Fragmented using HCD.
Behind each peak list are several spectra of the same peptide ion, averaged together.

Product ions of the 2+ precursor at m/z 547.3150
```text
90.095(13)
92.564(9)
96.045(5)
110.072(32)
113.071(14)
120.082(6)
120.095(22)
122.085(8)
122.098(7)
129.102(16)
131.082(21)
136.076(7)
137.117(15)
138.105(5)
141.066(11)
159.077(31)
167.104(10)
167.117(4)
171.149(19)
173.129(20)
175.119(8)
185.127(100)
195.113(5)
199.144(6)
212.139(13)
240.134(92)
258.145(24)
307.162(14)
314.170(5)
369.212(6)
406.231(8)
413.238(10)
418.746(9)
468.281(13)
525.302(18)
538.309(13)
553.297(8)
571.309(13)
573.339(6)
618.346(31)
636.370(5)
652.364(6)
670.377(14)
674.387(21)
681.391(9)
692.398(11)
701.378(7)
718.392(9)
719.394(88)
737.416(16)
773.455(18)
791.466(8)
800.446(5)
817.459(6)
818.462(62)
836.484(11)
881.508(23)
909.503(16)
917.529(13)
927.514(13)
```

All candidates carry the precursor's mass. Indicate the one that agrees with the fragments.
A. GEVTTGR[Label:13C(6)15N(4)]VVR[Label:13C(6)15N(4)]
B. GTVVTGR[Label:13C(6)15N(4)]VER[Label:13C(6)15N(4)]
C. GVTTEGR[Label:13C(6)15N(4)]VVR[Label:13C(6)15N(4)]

B; GTVVTGR[Label:13C(6)15N(4)]VER[Label:13C(6)15N(4)]. How many b and y ions match? 2 for A, 13 for B and 5 for C.

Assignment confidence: 99%
Peaks accounted for: 131.082 [a2], 141.066 [b2-18], 159.077 [b2], 167.117 [y1-18], 171.149 [VV-28 internal], 185.127 [y1], 199.144 [VV internal], 240.134 [b3-18], 258.145 [b3], 314.170 [y2], 369.212 [y6^2+], 413.238 [y3], 418.746 [y7^2+], 468.281 [y8^2+], 538.309 [prec-18^2+], 636.370 [y5], 681.391 [b7], 737.416 [y6], 836.484 [y7], 881.508 [a9], 909.503 [b9]